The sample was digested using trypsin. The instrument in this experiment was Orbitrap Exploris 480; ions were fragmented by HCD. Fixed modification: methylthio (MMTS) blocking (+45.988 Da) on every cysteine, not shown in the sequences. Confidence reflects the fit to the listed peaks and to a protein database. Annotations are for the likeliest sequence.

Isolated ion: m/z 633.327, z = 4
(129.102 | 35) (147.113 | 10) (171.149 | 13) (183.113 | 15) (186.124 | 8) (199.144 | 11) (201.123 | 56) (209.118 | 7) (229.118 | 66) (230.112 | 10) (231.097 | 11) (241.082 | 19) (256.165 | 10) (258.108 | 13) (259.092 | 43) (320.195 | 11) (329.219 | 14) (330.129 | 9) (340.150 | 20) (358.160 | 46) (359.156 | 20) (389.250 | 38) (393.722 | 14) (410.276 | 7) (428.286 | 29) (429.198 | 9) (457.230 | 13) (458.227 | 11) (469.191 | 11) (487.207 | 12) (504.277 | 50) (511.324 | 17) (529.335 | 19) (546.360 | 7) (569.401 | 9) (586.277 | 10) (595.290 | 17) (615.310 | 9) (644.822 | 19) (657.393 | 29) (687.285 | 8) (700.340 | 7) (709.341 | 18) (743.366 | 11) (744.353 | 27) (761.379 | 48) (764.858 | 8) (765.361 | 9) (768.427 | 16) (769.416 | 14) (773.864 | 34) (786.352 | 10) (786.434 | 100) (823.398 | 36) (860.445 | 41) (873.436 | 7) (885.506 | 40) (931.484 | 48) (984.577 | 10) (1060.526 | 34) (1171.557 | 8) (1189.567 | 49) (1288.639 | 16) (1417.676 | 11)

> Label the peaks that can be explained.
147.113 y(1), 389.250 y(4), 504.277 y(5), 761.379 y(7), 860.445 y(8), 931.484 y(9), 1060.526 y(10), 1189.567 y(11), 595.290 y(11)(2+), 1288.639 y(12), 644.822 y(12)(2+), 1417.676 y(13), 709.341 y(13)(2+), 773.864 y(14)(2+), 823.398 y(15)(2+), 329.219 b(3), 428.286 b(4), 529.335 b(5), 657.393 b(6), 786.434 b(7), 393.722 b(7)(2+), 885.506 b(8), 984.577 b(9), 129.102 y(1)-H2O, 615.310 y(6)-H2O, 743.366 y(7)-H2O, 744.353 y(7)-NH3, 1171.557 y(11)-H2O, 586.277 y(11)-H2O(2+), 700.340 y(13)-H2O(2+), 764.858 y(14)-H2O(2+), 410.276 b(4)-H2O, 511.324 b(5)-H2O, 256.165 b(5)-H2O(2+), 320.195 b(6)-H2O(2+), 768.427 b(7)-H2O, 171.149 int VV-CO, 183.113 int TV-H2O, 186.124 int GK, 199.144 int VV, 201.123 int TV, 229.118 int EV, 230.112 int TQ, 231.097 int EE-CO, 241.082 int EE-H2O, 258.108 int QE, 259.092 int EE, 330.129 int EEA, 340.150 int VEE-H2O, 358.160 int VEE, 359.156 int TQE, 429.198 int VEEA, 457.230 int EVVE, 458.227 int VTQE, 487.207 int EEVE, 765.361 y(14)-H2O(2+) M+1

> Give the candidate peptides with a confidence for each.
KTVVTQEVVEEVEEAVQEN(deam)GGKK 0.99

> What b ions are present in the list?
b3, b4, b5, b6, b7, b8 and b9.